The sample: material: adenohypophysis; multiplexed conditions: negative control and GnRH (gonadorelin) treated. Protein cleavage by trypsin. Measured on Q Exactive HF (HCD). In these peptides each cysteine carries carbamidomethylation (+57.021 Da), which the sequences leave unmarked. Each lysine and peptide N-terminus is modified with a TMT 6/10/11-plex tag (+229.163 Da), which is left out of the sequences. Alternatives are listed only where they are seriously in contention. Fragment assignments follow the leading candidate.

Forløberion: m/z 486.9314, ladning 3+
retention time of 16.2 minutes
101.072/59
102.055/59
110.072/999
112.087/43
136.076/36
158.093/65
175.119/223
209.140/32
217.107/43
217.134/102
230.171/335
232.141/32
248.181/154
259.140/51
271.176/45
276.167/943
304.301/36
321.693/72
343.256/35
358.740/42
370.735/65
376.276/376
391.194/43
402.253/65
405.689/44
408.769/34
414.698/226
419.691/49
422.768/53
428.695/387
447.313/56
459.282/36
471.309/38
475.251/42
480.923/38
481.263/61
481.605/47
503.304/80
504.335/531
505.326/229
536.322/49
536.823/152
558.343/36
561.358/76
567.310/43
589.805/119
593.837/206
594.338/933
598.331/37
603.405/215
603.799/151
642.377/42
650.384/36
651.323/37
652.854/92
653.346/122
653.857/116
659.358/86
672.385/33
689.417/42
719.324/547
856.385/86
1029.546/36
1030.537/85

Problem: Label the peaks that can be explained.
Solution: {"101.072": "imm(Q)", "102.055": "imm(E)", "110.072": "imm(H)", "230.171": "whole tag", "370.735": "y4++", "376.276": "y1+", "419.691": "b5-H2O++", "428.695": "b5++", "475.251": "b2+", "480.923": "parent-H2O+++", "481.263": "parent-H2O+++ M+1", "504.335": "y2+", "603.405": "y3+", "719.324": "b4+", "856.385": "b5+"}

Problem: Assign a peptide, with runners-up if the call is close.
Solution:
1. MNEDHVQK - 0.99

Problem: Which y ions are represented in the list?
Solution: y1, y2, y3 and y4.

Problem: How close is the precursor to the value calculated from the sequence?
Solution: The deviation from the calculated m/z of 486.9307 is +1.5 ppm.

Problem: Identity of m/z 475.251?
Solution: m/z 475.251 represents b2+, namely the first 2 residues (MN), charge 1+.